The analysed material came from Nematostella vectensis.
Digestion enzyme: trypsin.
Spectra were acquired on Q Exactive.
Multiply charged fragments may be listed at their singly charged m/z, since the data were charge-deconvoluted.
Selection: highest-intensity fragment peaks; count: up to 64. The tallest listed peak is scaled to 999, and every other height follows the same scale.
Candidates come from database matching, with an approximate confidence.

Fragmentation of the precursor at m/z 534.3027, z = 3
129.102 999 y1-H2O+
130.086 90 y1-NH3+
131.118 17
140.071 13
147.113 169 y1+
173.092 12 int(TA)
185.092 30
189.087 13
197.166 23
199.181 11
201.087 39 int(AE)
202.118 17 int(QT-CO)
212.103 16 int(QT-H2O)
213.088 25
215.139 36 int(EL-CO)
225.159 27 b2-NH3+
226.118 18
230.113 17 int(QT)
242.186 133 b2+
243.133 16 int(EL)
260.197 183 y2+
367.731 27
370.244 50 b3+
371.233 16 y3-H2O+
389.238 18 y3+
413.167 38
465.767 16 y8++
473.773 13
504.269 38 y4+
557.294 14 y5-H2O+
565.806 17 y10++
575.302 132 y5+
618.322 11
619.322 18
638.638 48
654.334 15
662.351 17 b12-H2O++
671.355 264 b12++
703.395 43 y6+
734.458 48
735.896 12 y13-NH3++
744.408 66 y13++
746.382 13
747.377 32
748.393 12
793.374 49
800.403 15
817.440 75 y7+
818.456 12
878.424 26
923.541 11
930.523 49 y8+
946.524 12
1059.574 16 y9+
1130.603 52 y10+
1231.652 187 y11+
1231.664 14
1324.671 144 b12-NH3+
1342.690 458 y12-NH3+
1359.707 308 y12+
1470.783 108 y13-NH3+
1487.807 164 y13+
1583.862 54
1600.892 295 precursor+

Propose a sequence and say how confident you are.
LKQTAELNKADELK
Conf.: 0.99
Other candidates: none

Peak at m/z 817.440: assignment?
m/z 817.440 = y7+; the last 7 residues (NKADELK), charge 1+.

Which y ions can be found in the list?
y1, y2, y3, y4, y5, y6, y7, y8, y9, y10, y11, y12 and y13.

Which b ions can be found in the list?
b2, b3 and b12.